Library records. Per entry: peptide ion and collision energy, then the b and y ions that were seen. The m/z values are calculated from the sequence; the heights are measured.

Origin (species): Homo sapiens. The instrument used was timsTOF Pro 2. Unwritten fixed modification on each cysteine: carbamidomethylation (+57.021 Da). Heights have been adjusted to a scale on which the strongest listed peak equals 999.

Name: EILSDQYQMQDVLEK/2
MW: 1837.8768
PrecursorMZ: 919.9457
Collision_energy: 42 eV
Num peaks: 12
389.239 792 y3
488.308 739 y4
558.277 749 b5
603.335 999 y5
686.336 760 b6
731.393 574 y6
849.399 516 b7
862.434 707 y7
990.492 452 y8
1281.614 372 y10
1450.652 638 b12
1483.673 531 y12

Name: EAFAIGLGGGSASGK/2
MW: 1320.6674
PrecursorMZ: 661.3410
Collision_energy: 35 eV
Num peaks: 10
419.193 816 b4
506.257 762 y6
563.278 488 y7
589.298 386 b6
620.300 497 y8
733.384 488 y9
790.405 999 y10
873.446 545 b10
903.489 497 y11
974.527 545 y12

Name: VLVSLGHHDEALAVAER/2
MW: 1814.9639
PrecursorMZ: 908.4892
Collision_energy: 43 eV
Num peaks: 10
375.199 999 y3
545.304 904 y5
658.388 777 y6
706.425 896 b7
729.425 523 y7
858.468 919 y8
958.510 840 b9
973.495 896 y9
1110.554 674 y10
1247.613 833 y11

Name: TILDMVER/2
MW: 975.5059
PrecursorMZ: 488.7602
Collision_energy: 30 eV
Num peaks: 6
403.230 448 y3
443.250 392 b4
534.270 999 y4
649.297 600 y5
762.381 540 y6
875.466 340 y7

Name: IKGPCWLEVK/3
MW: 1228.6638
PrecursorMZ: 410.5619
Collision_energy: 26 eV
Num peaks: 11
246.181 781 y2
278.649 948 b5²⁺
375.224 999 y3
488.308 828 y4
556.291 833 b5
674.387 504 y5
742.370 684 b6
834.418 333 y6
855.455 500 b7
984.497 749 b8
988.492 550 y8

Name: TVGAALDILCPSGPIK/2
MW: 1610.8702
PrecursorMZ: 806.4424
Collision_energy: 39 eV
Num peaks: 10
400.219 856 b5
598.356 871 y6
628.330 406 b7
741.414 856 b8
758.387 518 y7
871.471 894 y8
984.555 931 y9
1014.529 676 b10
1099.582 999 y10
1283.703 961 y12

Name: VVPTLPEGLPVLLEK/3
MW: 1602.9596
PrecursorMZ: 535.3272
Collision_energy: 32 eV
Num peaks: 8
502.324 722 y4
601.392 381 y5
604.368 851 y11²⁺
698.445 999 y6
793.445 500 b8
868.550 549 y8
906.529 594 b9
997.593 583 y9

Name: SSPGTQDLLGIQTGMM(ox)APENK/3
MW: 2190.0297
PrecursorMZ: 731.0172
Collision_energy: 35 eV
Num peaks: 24
390.198 388 y3
418.686 519 y7²⁺
447.196 417 y8²⁺
487.251 999 y4
497.720 285 y9²⁺
558.252 297 b6
558.288 351 y5
561.750 457 y10²⁺
618.292 420 y11²⁺
673.279 263 b7
703.344 331 y13²⁺
705.324 468 y6
759.886 405 y14²⁺
786.363 337 b8
836.364 354 y7
893.386 285 y8
899.447 228 b9
956.468 431 b10
994.433 331 y9
1069.552 257 b11
1122.492 265 y10
1197.611 283 b12
1292.597 377 y12
1298.659 268 b13

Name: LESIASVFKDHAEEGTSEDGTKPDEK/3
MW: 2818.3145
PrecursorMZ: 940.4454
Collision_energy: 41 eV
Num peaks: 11
443.250 470 b4
488.235 331 y4
616.330 406 y5
774.399 833 y7
778.883 999 b14²⁺
807.394 662 b15²⁺
889.426 668 y8
975.551 465 b9
1153.525 572 y21²⁺
1166.551 545 b22²⁺
1189.043 374 y22²⁺

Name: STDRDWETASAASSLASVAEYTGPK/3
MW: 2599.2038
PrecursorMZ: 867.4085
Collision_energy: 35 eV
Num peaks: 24
402.235 531 y4
565.298 376 y5
575.242 942 b5
575.244 298 b10²⁺
610.763 347 b11²⁺
646.281 517 b12²⁺
689.797 475 b13²⁺
694.341 627 y6
765.378 673 y7
825.374 393 b16²⁺
864.446 999 y8
868.890 365 b17²⁺
890.364 542 b7
918.424 478 b18²⁺
951.478 319 y9
953.943 414 b19²⁺
991.412 273 b8
1018.464 638 b20²⁺
1022.515 531 y10
1062.449 478 b9
1135.599 81 y11
1150.519 475 b22²⁺
1222.631 319 y12
1309.663 195 y13